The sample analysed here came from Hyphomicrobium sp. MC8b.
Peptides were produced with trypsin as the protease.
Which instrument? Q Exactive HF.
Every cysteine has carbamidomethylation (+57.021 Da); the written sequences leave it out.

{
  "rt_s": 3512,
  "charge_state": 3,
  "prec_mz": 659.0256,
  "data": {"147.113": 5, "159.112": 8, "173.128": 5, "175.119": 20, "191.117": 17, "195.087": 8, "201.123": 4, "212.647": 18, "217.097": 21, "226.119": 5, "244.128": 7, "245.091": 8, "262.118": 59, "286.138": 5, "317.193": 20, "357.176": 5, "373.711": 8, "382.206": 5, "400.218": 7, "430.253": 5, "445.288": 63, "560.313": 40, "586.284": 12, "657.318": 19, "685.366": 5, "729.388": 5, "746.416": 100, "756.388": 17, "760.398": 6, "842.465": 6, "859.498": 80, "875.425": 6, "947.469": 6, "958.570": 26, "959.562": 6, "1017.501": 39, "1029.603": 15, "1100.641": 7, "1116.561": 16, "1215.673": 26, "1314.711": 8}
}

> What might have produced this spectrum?
1) FNVGDKVDAAVISVDKAAR - 99%

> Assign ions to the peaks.
  175.119 y1 +R
  317.193 y3 +AA
  445.288 y4 +K
  560.313 y5 +D
  746.416 y7 +SV
  373.711 y7 2+
  859.498 y8 +I
  430.253 y8 2+
  958.570 y9 +V
  1029.603 y10 +A
  1100.641 y11 +A
  1215.673 y12 +D
  262.118 b2 +FN
  760.398 b7
  875.425 b8 +D
  1017.501 b10 +AA
  1116.561 b11 +V
  729.388 y7-NH3
  842.465 y8-NH3
  245.091 b2-NH3
  173.128 internal IS-CO
  201.123 internal IS
  244.128 internal DK
  286.138 internal VDA
  357.176 internal VDAA
  400.218 internal VGDK